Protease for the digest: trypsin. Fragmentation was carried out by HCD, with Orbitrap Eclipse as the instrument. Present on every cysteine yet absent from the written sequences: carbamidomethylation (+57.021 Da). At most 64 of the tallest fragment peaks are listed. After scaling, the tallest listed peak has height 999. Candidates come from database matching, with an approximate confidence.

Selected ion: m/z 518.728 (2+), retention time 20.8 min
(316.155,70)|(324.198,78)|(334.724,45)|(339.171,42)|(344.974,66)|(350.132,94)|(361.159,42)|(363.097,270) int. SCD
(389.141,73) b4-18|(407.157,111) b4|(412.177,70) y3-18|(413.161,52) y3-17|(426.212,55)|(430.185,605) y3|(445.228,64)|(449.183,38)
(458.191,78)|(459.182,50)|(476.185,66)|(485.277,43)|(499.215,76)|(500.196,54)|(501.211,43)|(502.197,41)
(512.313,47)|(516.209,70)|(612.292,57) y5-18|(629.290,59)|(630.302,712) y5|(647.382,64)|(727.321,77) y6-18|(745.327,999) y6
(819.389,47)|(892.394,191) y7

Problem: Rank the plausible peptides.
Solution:
1. GSFDISCDK[+8.0142]	0.99

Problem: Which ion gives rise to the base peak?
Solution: Peak m/z 745.327 -> y6: the last 6 residues (DISCDK), charge 1+.

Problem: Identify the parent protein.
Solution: Cathelicidin antimicrobial peptide (CAMP, P49913), residues 119 to 127.